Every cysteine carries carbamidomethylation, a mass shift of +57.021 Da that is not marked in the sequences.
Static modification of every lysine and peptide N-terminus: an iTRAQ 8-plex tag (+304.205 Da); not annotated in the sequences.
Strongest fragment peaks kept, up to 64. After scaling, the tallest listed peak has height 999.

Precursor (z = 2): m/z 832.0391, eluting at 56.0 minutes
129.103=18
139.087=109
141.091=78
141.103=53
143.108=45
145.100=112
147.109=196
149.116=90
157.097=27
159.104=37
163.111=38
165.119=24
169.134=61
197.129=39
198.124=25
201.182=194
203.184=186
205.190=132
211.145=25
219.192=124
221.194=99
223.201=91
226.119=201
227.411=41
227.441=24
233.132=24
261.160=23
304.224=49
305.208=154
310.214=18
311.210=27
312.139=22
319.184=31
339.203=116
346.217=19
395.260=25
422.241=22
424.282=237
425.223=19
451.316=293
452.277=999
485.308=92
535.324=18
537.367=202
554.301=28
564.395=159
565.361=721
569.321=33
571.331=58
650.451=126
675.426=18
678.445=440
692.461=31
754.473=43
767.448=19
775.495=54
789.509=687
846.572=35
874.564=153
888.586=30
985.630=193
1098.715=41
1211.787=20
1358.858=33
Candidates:
1. FLLPVPQLK, 0.99
PTMs: only the fixed ones
Formula: C67[13C]14H135N17[15N]2O17
Theoretical neutral mass: 1662.0694 Da
Precursor mass error: -3.4 ppm
Matched intensity: 67%
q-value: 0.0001
Measured neutral mass: 1662.064 Da
Order not fixed by the main ion series: none
Peak labels: 169.134 [PV-CO internal]; 197.129 [PV internal]; 198.124 [PQ-CO internal]; 211.145 [LP internal]; 226.119 [PQ internal]; 339.203 [PQL internal]; 395.260 [y4 2+]; 424.282 [a1]; 451.316 [y1]; 452.277 [b1]; 535.324 [PVPQL internal]; 537.367 [a2]; 564.395 [y2]; 565.361 [b2]; 650.451 [a3]; 675.426 [y3-NH3]; 678.445 [b3]; 692.461 [y3]; 775.495 [b4]; 789.509 [y4]; 846.572 [a5]; 874.564 [b5]; 888.586 [y5]; 985.630 [y6]; 1098.715 [y7]; 1211.787 [y8]

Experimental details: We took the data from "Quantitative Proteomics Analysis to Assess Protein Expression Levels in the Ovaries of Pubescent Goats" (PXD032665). Organism: Capra hircus. Sample details: strain: Anhui white goat; material: ovary; itraq mix: prepubertal and pubertal ovaries. The peptides result from digestion with trypsin. The instrument was Q Exactive HF.